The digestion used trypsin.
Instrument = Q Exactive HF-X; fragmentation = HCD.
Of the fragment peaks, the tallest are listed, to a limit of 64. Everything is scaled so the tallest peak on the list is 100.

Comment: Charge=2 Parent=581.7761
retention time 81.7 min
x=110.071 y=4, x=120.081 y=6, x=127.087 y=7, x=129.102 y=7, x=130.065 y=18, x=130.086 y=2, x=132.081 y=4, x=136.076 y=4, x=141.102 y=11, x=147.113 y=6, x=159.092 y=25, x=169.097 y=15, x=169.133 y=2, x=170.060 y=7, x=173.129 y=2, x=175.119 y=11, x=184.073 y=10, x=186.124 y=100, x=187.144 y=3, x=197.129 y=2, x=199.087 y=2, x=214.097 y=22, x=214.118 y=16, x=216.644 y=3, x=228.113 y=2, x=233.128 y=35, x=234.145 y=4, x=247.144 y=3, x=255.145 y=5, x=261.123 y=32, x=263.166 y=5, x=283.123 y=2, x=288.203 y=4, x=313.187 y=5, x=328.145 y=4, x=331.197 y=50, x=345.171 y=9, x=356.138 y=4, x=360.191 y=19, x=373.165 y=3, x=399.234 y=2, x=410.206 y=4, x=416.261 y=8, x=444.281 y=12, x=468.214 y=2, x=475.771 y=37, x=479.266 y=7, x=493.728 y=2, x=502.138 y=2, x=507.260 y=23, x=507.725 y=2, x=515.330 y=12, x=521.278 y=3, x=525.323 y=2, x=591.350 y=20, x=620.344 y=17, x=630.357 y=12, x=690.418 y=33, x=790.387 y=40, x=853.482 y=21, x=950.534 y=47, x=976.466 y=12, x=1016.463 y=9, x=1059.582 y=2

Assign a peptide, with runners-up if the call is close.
{"WWC[+57.0215]DVQLR": "secure"}

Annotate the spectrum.
mz,ion
175.119,y1
288.203,y2
416.261,y3
515.330,y4
630.357,y5
790.387,y6
976.466,y7
373.165,b2
399.234,y3-17
345.171,a2
159.092,imm(W)
Another precursor seems to contribute: NVPYVFLPSK (2+), giving y1 147.113, b2 214.118, y2 234.145, y3 331.197, y4 444.281, y5 591.350, y6 690.418, y7 853.482, y8 950.534